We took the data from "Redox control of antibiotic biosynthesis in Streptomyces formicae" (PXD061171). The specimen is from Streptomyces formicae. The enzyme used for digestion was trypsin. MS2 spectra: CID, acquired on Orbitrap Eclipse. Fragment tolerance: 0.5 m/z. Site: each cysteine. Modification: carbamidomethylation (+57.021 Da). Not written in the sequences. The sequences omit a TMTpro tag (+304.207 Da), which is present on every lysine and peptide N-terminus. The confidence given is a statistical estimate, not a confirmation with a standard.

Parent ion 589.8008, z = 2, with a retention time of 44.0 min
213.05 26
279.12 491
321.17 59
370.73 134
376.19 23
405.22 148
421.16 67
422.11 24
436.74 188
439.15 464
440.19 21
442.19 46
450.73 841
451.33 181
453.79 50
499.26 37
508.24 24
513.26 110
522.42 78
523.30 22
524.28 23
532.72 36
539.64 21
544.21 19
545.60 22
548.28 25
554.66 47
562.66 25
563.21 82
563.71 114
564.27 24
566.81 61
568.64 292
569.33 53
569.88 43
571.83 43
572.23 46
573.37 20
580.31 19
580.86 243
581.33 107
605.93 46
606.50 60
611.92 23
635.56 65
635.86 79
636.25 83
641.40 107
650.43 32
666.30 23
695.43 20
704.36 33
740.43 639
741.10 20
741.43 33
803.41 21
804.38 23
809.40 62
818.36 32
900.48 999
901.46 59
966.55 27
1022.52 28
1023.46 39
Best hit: AHQVCPY
Confidence: secure
Molecular formula: C46[13C]7H80N12[15N]2O14S; Mass error: -0.4 ppm; Intensity explained: 61%; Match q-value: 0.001; Observed mass: 1177.587 Da; Residues whose order the peaks leave open: P6-Y7
Explained peaks: y(2)+ at 279.12, b(4)++ at 370.73, b(1)+ at 376.19, y(3)-H2O+ at 421.16, y(3)+ at 439.15, y(3)+ M+1 at 440.19, b(5)++ at 450.73, b(2)+ at 513.26, prec-H2O++ at 580.86, b(3)+ at 641.40, y(5)+ at 666.30, b(4)+ at 740.43, y(6)+ at 803.41, b(5)+ at 900.48, b(5)+ M+1 at 901.46